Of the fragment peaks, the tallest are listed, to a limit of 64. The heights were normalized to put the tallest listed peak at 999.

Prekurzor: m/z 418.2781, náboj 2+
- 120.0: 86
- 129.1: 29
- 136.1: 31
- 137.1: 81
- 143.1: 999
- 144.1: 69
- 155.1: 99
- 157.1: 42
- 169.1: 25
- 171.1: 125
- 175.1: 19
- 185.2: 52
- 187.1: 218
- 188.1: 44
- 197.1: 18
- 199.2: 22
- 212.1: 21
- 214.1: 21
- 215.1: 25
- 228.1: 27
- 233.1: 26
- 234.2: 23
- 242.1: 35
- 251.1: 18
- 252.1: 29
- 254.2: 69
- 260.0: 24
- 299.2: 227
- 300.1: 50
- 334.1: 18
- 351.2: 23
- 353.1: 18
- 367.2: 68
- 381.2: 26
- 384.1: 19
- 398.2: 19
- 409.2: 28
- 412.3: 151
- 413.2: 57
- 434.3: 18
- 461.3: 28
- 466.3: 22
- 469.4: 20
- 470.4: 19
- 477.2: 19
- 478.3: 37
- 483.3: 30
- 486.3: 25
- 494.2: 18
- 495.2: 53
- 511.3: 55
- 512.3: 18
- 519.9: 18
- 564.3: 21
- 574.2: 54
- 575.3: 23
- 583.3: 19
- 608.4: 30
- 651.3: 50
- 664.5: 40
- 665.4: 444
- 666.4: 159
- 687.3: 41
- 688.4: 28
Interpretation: GIGLQLVK(+8.01) - firm
Mods: a heavy SILAC label on K8 | Intensity explained: 51% | From protein: Benzil reductase ((S)-benzoin forming) IRC24 (IRC24, P40580) | Location: 13-20 | Species: Saccharomyces cerevisiae
Peak identities: 137.1 y1-H2O, 143.1 a2, 155.1 y1, 171.1 b2, 228.1 b3, 254.2 y2, 367.2 y3, 478.3 y4-NH3, 564.3 b6-H2O, 608.4 y5, 665.4 y6, 666.4 y6 13C

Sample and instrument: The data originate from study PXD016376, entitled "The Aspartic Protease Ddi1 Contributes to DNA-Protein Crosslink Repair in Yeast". The sample is from Saccharomyces cerevisiae. Sample details: material: chromatin fraction. The proteins were cleaved with trypsin. The mass spectrometer used was Orbitrap Fusion, with HCD as the fragmentation method. Low-resolution MS/MS; allow 0.5 m/z on fragment masses.